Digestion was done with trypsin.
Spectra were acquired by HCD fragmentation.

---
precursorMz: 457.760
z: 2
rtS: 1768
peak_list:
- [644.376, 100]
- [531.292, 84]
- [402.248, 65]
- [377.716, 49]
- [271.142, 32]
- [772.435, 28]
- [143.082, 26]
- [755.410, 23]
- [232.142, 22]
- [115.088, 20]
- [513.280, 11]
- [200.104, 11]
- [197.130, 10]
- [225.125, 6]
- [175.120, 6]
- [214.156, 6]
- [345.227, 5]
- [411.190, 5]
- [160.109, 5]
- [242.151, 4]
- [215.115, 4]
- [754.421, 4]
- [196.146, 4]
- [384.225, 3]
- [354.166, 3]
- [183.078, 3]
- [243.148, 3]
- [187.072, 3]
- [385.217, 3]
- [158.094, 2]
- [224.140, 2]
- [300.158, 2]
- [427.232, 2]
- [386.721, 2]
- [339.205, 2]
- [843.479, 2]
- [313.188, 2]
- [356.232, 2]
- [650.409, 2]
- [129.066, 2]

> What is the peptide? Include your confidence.
* AAQLQ(deam)GLGR | 99%

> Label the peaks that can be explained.
175.120 = y(1), 232.142 = y(2), 345.227 = y(3), 402.248 = y(4), 531.292 = y(5), 644.376 = y(6), 772.435 = y(7), 386.721 = y(7)++, 843.479 = y(8), 143.082 = b(2), 271.142 = b(3), 384.225 = b(4), 158.094 = y(1)-NH3, 215.115 = y(2)-NH3, 385.217 = y(4)-NH3, 755.410 = y(7)-NH3, 115.088 = a(2), 243.148 = a(3), 356.232 = a(4), 187.072 = internal-Q(deam)G, 200.104 = internal-AQ, 214.156 = internal-QL-CO, 242.151 = internal-QL, 300.158 = internal-LQ(deam)G, 313.188 = internal-AQL